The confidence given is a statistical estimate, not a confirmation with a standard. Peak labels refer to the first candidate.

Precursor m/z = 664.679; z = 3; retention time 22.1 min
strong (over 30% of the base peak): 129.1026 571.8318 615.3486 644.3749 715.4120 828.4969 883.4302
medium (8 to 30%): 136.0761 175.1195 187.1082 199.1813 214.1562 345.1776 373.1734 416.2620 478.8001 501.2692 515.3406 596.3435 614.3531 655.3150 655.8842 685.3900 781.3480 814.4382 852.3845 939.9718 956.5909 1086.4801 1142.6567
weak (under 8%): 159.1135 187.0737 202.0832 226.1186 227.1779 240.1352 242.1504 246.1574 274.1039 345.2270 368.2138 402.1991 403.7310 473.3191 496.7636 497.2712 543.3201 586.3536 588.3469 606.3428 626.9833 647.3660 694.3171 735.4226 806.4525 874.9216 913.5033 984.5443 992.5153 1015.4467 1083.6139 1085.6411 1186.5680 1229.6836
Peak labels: 883.4302 [y17++] | 199.1813 [a2+] | 939.9718 [y18++] | 175.1195 [y1+] | 735.4226 [y6+] | 246.1574 [y2+] | 806.4525 [y7+] | 588.3469 [y5+] | 345.2270 [y3+] | 403.7310 [y7++] | 473.3191 [y4+] | 874.9216 [y17-NH3++] | 1186.5680 [b12+] | 992.5153 [y9+] | 227.1779 [b2+] | 496.7636 [y9++] | 626.9833 [y18+++] | 368.2138 [y6++]
Best candidate: LLGSTRDDAAGEAFDKVAR
Match probability: 99%
Formula: C84H138N26O30; Bond coverage: 10 of 18; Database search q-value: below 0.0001
Probable co-eluting peptide: QIAYASGEEFGR [z=2] - 242.1504 [b2+] | 694.3171 [y6+] | 781.3480 [y7+] | 852.3845 [y8+] | 1015.4467 [y9+]

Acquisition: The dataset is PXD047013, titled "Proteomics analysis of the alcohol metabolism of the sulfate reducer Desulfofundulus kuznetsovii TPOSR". The specimen is from Desulfofundulus sp. TPOSR. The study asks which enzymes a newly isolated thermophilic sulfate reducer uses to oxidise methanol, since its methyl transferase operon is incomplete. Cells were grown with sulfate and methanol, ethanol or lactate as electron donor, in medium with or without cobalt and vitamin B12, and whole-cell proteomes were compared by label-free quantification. Recorded for this sample: strain: TPOSR (DSM 110707); genome: GCF_011393055.1; material: cells; treatment: lactate (20 mM) as electron donor; time: mid-exponential phase. Enzymatic digestion was performed using trypsin. Fragment spectra were generated by HCD and measured on Orbitrap Exploris 480.